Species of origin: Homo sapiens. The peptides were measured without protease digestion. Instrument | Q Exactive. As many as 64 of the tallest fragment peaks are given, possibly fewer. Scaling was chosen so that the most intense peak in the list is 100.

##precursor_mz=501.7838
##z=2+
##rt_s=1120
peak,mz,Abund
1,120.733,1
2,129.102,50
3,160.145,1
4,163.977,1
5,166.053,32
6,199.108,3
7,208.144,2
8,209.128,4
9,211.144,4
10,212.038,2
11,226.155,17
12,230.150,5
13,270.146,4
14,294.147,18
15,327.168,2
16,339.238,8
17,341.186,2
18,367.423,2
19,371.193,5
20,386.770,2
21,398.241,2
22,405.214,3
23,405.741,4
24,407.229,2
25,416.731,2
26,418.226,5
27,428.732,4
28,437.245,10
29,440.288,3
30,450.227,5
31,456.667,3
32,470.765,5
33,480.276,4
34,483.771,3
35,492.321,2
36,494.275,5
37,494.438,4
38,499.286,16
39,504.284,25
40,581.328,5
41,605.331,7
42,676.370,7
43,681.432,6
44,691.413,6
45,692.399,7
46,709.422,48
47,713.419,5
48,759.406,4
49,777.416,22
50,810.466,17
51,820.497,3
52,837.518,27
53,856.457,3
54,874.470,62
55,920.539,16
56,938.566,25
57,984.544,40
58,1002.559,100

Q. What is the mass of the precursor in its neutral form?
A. Take the m/z, subtract 1.00728, multiply what remains by 2, and you get 1001.553 Da.

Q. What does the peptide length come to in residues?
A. 9 residues.

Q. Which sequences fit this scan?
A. KPTATPIKM[Oxidation], probability 0.99

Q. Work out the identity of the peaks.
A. 166.053 [y(1)]; 199.108 [int PT]; 208.144 [b(2)-H2O]; 209.128 [b(2)-NH3]; 211.144 [int PI]; 226.155 [b(2)]; 230.150 [y(2)-CH4SO]; 270.146 [int PTA]; 294.147 [y(2)]; 339.238 [int PIK]; 371.193 [int PTAT]; 398.241 [b(4)]; 407.229 [y(3)]; 428.732 [y(8)-H2O^2]; 440.288 [y(4)-CH4SO]; 499.286 [b(5)]; 504.284 [y(4)]; 581.328 [int PTATPI]; 605.331 [y(5)]; 676.370 [y(6)]; 681.432 [a(7)]; 691.413 [b(7)-H2O]; 692.399 [b(7)-NH3]; 709.422 [b(7)]; 713.419 [y(7)-CH4SO]; 759.406 [y(7)-H2O]; 777.416 [y(7)]; 810.466 [y(8)-CH4SO]; 820.497 [b(8)-NH3]; 837.518 [b(8)]; 856.457 [y(8)-H2O]; 874.470 [y(8)]; 1002.559 [parent]